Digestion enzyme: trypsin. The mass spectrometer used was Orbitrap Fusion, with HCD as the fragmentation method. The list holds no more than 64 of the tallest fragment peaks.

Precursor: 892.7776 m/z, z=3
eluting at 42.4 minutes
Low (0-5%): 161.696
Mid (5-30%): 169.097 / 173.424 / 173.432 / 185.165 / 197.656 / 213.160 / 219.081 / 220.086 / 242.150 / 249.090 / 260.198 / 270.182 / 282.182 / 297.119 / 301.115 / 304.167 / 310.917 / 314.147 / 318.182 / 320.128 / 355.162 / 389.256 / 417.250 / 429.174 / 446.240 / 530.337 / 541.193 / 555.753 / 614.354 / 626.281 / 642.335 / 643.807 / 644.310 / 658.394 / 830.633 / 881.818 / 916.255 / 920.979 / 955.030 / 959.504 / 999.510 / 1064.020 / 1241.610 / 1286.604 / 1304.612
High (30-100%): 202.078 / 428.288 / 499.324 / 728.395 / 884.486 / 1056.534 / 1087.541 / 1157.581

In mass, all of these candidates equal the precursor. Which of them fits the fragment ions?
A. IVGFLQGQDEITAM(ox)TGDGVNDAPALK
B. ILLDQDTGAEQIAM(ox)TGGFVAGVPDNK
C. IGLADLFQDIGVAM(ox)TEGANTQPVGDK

The answer is IVGFLQGQDEITAM(ox)TGDGVNDAPALK, option A.

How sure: high, 99%
Marked peaks: 260.198 is y2, 428.288 is y4, 499.324 is y5, 614.354 is y6, 728.395 is y7, 884.486 is y9, 999.510 is y10, 1056.534 is y11, 1157.581 is y12, 1304.612 is y13, 213.160 is b2, 270.182 is b3, 417.250 is b4, 530.337 is b5, 658.394 is b6, 1087.541 is b10, 1286.604 is y13-18, 643.807 is y13-18(2+), 185.165 is a2, 389.256 is a4, 169.097 is int. AP, 219.081 is int. AM(ox), 242.150 is int. LQ, 249.090 is int. M(ox)T, 282.182 is int. PAL, 301.115 is int. GQD, 304.167 is int. VGF, 314.147 is int. QGQ, 318.182 is int. GFL, 320.128 is int. TAM(ox), 355.162 is int. DAPA, 429.174 is int. QGQD, 446.240 is int. GFLQ, 644.310 is y13-18(2+)+i